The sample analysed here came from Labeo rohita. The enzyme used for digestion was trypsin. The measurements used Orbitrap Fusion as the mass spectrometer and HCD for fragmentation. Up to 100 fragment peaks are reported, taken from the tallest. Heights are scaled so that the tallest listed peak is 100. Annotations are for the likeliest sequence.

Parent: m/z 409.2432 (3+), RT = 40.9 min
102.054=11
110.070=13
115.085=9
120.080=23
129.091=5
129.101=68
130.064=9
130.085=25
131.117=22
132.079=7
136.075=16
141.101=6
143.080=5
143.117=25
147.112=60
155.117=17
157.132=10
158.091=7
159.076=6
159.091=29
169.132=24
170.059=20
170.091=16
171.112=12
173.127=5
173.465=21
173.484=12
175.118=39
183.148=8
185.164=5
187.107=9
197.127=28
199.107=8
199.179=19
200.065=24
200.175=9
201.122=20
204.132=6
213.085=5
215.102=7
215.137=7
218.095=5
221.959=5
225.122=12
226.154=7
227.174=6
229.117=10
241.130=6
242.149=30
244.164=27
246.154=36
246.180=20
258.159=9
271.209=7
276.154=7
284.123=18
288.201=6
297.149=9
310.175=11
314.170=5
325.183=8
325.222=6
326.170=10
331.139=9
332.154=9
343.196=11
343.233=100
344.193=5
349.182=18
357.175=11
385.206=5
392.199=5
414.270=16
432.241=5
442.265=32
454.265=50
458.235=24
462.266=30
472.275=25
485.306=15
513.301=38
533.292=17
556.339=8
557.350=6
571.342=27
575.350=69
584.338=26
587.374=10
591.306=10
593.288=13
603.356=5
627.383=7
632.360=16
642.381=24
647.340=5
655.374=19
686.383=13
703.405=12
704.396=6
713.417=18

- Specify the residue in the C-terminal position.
  Lysine (K)

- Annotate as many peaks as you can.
  343.233  y3+
129.101  y1-H2O+
147.112  y1+
454.265  y4-H2O+
513.301  b5+
442.265  b4+
242.149  VAA internal
571.342  y5+
584.338  b6+
472.275  y4+
130.085  y1-NH3+
642.381  y6+
246.180  y2+
655.374  b7+
713.417  y7+
414.270  a4+
485.306  a5+
343.196  b3+
102.054  immonium E
357.175  DVAA internal
326.170  b3-NH3+
200.175  a2+
325.183  b3-H2O+
556.339  a6+
627.383  a7+
325.222  y3-H2O+
314.170  VDV internal
385.206  VDVA internal

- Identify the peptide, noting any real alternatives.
    KVDVAAAVEPVK | high, 99%

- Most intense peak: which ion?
  The m/z 343.233 peak is y3+, meaning the last 3 residues (PVK), charge 1+.